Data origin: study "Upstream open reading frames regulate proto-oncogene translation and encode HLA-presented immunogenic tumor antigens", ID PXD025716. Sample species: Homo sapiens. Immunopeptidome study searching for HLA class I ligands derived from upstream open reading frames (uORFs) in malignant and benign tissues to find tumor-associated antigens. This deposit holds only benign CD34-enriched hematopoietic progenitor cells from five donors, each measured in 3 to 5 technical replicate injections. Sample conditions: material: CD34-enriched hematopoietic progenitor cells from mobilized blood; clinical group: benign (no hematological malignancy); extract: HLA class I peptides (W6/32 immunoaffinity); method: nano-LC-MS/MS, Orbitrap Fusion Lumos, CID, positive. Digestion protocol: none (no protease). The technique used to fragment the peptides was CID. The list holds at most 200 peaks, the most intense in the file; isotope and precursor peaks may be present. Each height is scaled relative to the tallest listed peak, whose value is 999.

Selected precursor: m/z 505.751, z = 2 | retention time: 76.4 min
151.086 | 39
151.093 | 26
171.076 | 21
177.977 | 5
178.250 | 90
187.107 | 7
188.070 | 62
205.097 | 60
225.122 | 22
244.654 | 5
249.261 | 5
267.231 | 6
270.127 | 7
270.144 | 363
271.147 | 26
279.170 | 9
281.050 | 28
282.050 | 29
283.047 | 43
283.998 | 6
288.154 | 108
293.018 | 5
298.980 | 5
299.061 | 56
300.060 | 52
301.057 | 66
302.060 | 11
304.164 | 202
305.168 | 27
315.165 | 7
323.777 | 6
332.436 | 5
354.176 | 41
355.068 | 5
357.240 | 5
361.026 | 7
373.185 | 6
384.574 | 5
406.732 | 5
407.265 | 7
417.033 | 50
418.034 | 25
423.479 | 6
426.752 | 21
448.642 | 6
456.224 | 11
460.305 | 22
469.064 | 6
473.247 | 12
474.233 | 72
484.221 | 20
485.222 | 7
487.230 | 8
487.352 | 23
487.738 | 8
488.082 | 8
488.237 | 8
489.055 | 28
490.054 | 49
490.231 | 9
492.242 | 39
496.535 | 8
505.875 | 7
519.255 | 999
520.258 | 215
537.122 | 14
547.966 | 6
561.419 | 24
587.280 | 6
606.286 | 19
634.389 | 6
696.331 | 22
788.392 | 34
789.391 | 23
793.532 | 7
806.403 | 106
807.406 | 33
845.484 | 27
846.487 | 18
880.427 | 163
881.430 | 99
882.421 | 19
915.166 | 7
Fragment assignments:
ion	m/z
y(1) +W	205.097
y(2) +V	304.164
y(4) +ST	492.242
y(6) +GF	696.331
b(2) +SV	187.107
b(3) +Q	315.165
b(5) +GF	519.255
b(6) +S	606.286
b(8) +TV	806.403
y(4)-H2O	474.233
b(4)-H2O	354.176
b(8)-H2O	788.392
int(STV-H2O)	270.144
int(STV)	288.154
int(STV-H2O) 13C	271.147
y(2) 13C	305.168
b(5) 13C	520.258
b(8)-H2O 13C	789.391
b(8) 13C	807.406
Best match: SVQGFSTVW [0.99]
Modified residues: none; Chemical formula: C47H67N11O14; Matched intensity: 63%; Cleavages seen: 6 of 8; Order not fixed by the main ion series: S1-V2, G4-F5